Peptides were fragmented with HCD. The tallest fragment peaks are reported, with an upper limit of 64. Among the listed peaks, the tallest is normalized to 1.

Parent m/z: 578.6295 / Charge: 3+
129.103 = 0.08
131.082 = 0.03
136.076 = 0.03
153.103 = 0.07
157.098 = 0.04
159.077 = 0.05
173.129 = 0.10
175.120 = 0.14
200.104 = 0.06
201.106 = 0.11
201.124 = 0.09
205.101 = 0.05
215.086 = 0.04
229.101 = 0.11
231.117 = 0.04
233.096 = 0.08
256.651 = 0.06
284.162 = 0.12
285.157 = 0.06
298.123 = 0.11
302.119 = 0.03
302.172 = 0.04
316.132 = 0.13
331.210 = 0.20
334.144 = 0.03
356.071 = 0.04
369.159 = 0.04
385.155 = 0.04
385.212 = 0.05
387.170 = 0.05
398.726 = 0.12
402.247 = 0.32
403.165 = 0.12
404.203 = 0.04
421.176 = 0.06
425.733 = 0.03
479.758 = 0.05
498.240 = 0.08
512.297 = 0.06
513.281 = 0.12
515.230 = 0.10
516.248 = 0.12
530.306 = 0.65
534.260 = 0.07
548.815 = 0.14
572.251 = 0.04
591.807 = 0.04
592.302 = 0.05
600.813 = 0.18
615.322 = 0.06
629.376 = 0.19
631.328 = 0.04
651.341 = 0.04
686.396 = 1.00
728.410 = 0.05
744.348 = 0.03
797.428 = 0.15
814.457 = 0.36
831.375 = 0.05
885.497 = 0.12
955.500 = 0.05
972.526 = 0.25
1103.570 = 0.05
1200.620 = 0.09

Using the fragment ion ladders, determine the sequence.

The neutral mass of the precursor (m/z 578.6295, 3+) is 1732.867 Da.

Starting from water plus a proton (19.018), the y series reads from the C-terminus:
y1 175.120: +156.102 = R
y ion 331.210: +156.090 = a gap, perhaps R, or G + V
y ion 402.247: +71.037 = A
y ion 530.306: +128.059 = Q
y ion 629.376: +99.070 = V
y ion 686.396: +57.020 = G
y ion 814.457: +128.061 = Q
y ion 885.497: +71.040 = A
y ion 972.526: +87.029 = S
y ion 1103.570: +131.044 = M
y ion 1200.620: +97.050 = P
From: last y ion; to: whole peptide (MH+); difference: 533.25 = unidentified residues

b series (read from the N-terminus; start 1.007, a proton):
b2 201.124: +200.117 = a gap, perhaps L/I + S, or T + V
b3 302.172: +101.048 = T
b5 534.260: +232.088 = a gap, perhaps M + T

Sequence with mass gaps: <200.117>T<232.088>PMSAQGVQA<156.090>R.

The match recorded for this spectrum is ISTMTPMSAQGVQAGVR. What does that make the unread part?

200.117: IS, 200.116 by calculation
232.088: MT, 232.088 by calculation
156.090: GV, 156.090 by calculation
Total: 1732.860 Da calculated, 1732.867 Da from the precursor.

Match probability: 99%
Peak identities:
  175.120 y1
  331.210 y3
  402.247 y4
  530.306 y5
  629.376 y6
  686.396 y7
  814.457 y8
  885.497 y9
  972.526 y10
  1103.570 y11
  1200.620 y12
  600.813 y12^2
  651.341 y13^2
  201.124 b2
  302.172 b3
  534.260 b5
  513.281 y5-NH3
  797.428 y8-NH3
  955.500 y10-NH3
  591.807 y12-H2O^2
  592.302 y12-NH3^2
  284.162 b3-H2O
  516.248 b5-H2O
  744.348 b7-H2O
  831.375 b8-H2O
  173.129 a2
  129.103 internal-GV-CO
  131.082 internal-SA-CO
  157.098 internal-GV
  159.077 internal-SA
  200.104 internal-AQ
  201.106 internal-PM-CO
  205.101 internal-TM-CO
  215.086 internal-TM-H2O
  229.101 internal-PM
  233.096 internal-TM
  285.157 internal-QGV
  298.123 internal-PMS-H2O
  316.132 internal-PMS
  334.144 internal-TMT
  387.170 internal-PMSA
  421.176 internal-STMT
  515.230 internal-PMSAQ
  572.251 internal-PMSAQG